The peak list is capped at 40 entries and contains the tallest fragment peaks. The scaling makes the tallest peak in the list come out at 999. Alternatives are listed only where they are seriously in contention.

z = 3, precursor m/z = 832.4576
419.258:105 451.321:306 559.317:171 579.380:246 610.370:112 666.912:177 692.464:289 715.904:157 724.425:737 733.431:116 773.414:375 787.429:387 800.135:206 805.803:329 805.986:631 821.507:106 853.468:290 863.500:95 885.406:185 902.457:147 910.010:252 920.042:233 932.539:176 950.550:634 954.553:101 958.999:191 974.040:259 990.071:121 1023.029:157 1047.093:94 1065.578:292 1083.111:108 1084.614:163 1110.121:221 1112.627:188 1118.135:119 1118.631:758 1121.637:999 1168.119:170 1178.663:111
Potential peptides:
1) (tmtpro)-NAS(ph)LDK(tmtpro)IDEELQK(tmtpro), confident, 99%
Calculated monoisotopic mass: 2494.3502 Da
Explained intensity: 67%
Backbone bonds with an ion: 11 of 12
Species: Plasmodium falciparum
Order not shown by the fragments: A2-S3
Assigned peaks: 724.43: b_8-H3PO4^2, 950.55: y_5, 805.99: y_8^2, 787.43: b_5-H3PO4, 773.41: b_8^2, 451.32: y_1, 1065.58: y_6, 853.47: b_10-H3PO4^2, 692.46: y_3, 974.04: b_12-H3PO4^2, 910.01: b_11-H3PO4^2, 579.38: y_2, 920.04: y_10^2, 959.00: b_11^2, 885.41: b_5, 666.91: b_7-H3PO4^2, 932.54: y_5-H2O, 559.32: b_3-H3PO4, 715.90: b_7^2, 1023.03: b_12^2, 902.46: b_10^2, 990.07: y_12-H3PO4^2, 610.37: b_6-H3PO4^2, 1178.66: y_7, 821.51: y_4, 419.26: b_1, 954.55: y_11-H3PO4^2, 863.50: y_9^2

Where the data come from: Sample origin: Plasmodium falciparum 3D7. Conditions of this sample: strain: 3D7; material: schizonts; treatment: compound 2 for 2 h then washout for 15 min; extract: phosphopeptides (SMOAC TiO2 and Fe-NTA), high pH reversed-phase fraction; tmt mix: PKG-GFP control, pkg T695A and pkg T695E lines (rapamycin treated), 3 biological x 2 technical replicates; fraction: 4. Digest: trypsin. Spectra were acquired by CID fragmentation; the instrument was Orbitrap Eclipse.